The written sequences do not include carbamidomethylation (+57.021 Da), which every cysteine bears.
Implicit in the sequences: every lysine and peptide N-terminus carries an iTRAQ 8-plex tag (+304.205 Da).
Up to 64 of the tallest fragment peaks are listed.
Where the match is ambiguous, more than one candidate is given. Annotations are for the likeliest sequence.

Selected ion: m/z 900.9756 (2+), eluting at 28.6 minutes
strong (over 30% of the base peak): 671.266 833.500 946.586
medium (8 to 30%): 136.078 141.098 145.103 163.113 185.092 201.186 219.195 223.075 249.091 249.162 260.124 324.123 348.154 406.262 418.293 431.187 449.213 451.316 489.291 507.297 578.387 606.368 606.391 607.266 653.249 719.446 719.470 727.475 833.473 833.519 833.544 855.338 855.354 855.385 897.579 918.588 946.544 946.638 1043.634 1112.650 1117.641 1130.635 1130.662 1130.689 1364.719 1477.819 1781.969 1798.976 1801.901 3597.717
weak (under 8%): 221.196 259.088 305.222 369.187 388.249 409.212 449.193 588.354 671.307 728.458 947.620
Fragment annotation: 223.08 = y2 +M(ox)G; 324.12 = y3 +T; 671.27 = y6 +PSY; 855.35 = y8 +PS; 406.26 = b1 +T; 606.37 = b3 +TV; 719.47 = b4 +I; 833.50 = b5 +N; 946.59 = b6 +L; 1043.63 = b7 +P; 1130.66 = b8 +S; 1477.82 = b11 +PSY; 260.12 = y3-CH4SO; 653.25 = y6-H2O; 489.29 = b2-H2O; 588.35 = b3-H2O; 1112.65 = b8-H2O; 578.39 = a3; 918.59 = a6; 185.09 = PS internal; 249.09 = TM(ox) internal; 348.15 = PSY internal; 136.08 = immonium Y
Proposed sequence: TTVINLPSPSYTM(ox)G
Confidence: 99%
PTMs: oxidation on M13
Chemical formula: C72[13C]7H129N18[15N]O26S
Error: +4.7 ppm
Intensity explained: 49%
Bonds covered: 9 of 13
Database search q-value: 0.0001

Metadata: The sample originates from Arachis hypogaea. Sample conditions: run type: fraction series; material: shell; extract: high-pH reversed-phase peptide fraction; itraq channels: mixed treatment conditions. enzyme=trypsin. Instrument used: TripleTOF 5600.